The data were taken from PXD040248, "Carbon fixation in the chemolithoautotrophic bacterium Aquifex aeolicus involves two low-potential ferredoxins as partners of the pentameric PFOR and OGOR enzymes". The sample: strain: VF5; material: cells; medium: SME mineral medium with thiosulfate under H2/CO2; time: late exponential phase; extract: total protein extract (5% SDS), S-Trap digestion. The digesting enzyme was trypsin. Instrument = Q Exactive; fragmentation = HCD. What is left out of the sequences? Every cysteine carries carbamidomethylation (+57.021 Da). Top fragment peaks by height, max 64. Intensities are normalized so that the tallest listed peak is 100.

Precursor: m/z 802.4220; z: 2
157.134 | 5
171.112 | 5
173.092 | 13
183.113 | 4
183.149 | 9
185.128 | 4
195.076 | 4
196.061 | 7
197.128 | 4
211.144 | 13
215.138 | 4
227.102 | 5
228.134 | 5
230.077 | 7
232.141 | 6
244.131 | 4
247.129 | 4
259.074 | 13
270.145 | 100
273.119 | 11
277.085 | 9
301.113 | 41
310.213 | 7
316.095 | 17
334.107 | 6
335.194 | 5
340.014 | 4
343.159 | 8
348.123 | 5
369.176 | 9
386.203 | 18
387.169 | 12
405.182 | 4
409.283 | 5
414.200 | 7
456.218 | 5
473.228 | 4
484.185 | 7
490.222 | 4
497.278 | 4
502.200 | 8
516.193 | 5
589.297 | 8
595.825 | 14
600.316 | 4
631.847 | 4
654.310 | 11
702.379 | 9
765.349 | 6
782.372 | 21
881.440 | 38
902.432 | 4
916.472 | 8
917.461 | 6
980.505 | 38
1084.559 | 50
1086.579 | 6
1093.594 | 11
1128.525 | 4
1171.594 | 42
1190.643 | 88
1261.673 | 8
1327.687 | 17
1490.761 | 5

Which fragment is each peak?
171.112 b2
228.134 b3
230.077 internal GGD
301.113 internal GGDA
310.213 internal PIV
335.194 y3
343.159 b4
386.203 a5
409.283 internal PIVV
414.200 b5
595.825 y11++
654.310 y6
765.349 y7-NH3
782.372 y7
881.440 y8
980.505 y9
1093.594 y10
1190.643 y11
1261.673 y12
1490.761 y15

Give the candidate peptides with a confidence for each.
IGGDAPIVVQSMTSTK
How sure: 99%
Runners-up: none
Probable co-eluting peptide: EM(+15.99)GVSPADVIVEEGR (2+), giving y2 232.141, b2 277.085, b3 334.107, y4 490.222, y5 589.297, y6 702.379, y8 916.472, y10 1084.559, y11 1171.594, y13 1327.687